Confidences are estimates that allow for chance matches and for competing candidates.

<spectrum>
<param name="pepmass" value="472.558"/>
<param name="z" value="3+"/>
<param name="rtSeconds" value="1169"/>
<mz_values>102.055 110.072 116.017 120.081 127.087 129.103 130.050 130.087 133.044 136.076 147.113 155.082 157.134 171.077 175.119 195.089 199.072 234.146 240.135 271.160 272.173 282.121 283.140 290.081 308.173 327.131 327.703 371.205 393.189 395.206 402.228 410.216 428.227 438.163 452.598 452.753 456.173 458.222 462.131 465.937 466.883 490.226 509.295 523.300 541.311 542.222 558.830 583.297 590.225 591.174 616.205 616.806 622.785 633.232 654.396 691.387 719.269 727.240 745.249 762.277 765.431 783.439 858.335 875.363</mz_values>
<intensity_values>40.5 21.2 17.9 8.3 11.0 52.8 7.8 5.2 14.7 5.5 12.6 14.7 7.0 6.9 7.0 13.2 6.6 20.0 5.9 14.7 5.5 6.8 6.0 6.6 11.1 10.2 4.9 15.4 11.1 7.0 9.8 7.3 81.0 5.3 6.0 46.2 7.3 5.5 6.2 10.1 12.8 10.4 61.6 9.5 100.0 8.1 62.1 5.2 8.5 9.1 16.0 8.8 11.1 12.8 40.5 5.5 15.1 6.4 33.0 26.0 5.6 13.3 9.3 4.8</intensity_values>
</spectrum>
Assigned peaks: imm(E) at 102.055, imm(H) at 110.072, y1-H2O at 129.103, y1-NH3 at 130.087, imm(C(cam)) at 133.044, y1 at 147.113, int. GH at 195.089, y2 at 234.146, y5²⁺ at 271.160, int. GHS at 282.121, int. EC(+57.02) at 290.081, int. LGH at 308.173, b3-NH3 at 327.131, y6²⁺ at 327.703, y3 at 371.205, int. LGHS at 395.206, y4-H2O at 410.216, y4 at 428.227, b4-NH3 at 456.173, int. GDEC(+57.02) at 462.131, precursor-NH3³⁺ at 466.883, y5-H2O at 523.300, y5 at 541.311, b5-NH3 at 616.205, y11²⁺ at 622.785, b5 at 633.232, y6 at 654.396, b6-NH3 at 745.249, b6 at 762.277, y7-H2O at 765.431, y7 at 783.439, b7-NH3 at 858.335, b7 at 875.363
Leading candidate: (+43.01)-KGDEC(+57.02)ELLGHSK
Certainty: confident
Modifications: carbamylation on the N-terminus and carbamidomethylation on C5
Intensity explained: 62%
Protein: Elongation factor Tu, mitochondrial (TUFM, P49411)
Position in protein: 289-300
Taxon: Homo sapiens
Order not fixed by the main ion series: G2-C5

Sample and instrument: Organism of origin: Homo sapiens. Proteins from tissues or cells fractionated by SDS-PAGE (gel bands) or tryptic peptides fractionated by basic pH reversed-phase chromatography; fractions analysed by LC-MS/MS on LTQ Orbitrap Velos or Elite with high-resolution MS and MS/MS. Sample conditions: clinical group: histologically normal; time: adult; material: adrenal gland; extract: basic reversed-phase peptide fractionation; method: basic reversed-phase fractionation, LTQ Orbitrap Velos; fraction: 27. The proteins had been digested by trypsin. Ion dissociation was performed by HCD.